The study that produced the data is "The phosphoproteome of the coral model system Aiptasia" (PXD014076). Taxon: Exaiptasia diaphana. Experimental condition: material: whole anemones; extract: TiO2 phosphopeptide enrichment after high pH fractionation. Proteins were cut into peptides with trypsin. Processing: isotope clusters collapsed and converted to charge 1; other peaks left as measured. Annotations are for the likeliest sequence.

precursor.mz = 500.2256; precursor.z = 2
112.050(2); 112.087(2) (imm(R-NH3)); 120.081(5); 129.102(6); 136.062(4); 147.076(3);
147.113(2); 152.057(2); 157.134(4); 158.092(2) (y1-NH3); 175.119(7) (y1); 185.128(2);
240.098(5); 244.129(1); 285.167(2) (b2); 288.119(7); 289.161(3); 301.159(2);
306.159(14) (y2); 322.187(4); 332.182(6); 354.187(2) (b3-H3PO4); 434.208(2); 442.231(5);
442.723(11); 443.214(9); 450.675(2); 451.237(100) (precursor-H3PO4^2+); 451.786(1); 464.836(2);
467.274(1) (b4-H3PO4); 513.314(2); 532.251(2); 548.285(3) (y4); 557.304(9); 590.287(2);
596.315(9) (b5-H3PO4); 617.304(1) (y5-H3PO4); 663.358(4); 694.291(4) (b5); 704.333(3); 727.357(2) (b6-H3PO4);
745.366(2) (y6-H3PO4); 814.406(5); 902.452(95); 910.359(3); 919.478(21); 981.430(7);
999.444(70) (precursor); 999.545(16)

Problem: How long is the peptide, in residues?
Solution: 7 amino acid residues.

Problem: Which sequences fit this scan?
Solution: RQS[Phospho]LEMR
ID confidence: high, 99%
Could also be: n/a